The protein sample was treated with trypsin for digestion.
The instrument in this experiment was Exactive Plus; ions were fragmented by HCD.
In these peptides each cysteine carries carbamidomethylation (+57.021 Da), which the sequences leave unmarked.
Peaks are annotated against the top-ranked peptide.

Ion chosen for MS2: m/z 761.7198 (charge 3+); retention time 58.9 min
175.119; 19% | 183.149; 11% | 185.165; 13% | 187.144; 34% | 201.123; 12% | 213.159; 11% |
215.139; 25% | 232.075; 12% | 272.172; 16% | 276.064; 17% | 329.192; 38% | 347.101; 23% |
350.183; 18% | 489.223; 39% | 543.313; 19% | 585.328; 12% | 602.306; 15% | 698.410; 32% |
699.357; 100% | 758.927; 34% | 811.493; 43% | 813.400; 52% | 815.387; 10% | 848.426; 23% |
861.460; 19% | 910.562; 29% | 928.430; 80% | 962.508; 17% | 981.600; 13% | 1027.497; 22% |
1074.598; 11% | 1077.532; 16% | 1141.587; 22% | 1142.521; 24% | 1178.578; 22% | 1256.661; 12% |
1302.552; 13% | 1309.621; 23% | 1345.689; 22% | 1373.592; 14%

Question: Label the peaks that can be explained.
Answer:
175.119 → y1
272.172 → y2
329.192 → y3
489.223 → y4
602.306 → y5
699.357 → y6
350.183 → y6(2+)
813.400 → y7
928.430 → y8
1027.497 → y9
1142.521 → y10
1302.552 → y11
1373.592 → y12
585.328 → b5
698.410 → b6
811.493 → b7
910.562 → b8
981.600 → b9
1256.661 → b11
185.165 → internal LV-CO
213.159 → internal LV
232.075 → internal AC
276.064 → internal CD
347.101 → internal ACD

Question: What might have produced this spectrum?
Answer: VKEVEILVACDVDNPLCGPR (very strong, 99%)

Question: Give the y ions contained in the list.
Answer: y1, y2, y3, y4, y5, y6, y7, y8, y9, y10, y11 and y12.

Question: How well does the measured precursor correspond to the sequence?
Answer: From the calculated m/z, 761.7206, an error of -1.0 ppm follows.

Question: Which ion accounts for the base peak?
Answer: m/z 699.357 is labelled y6, which refers to the last 6 residues (PLCGPR), charge 1+.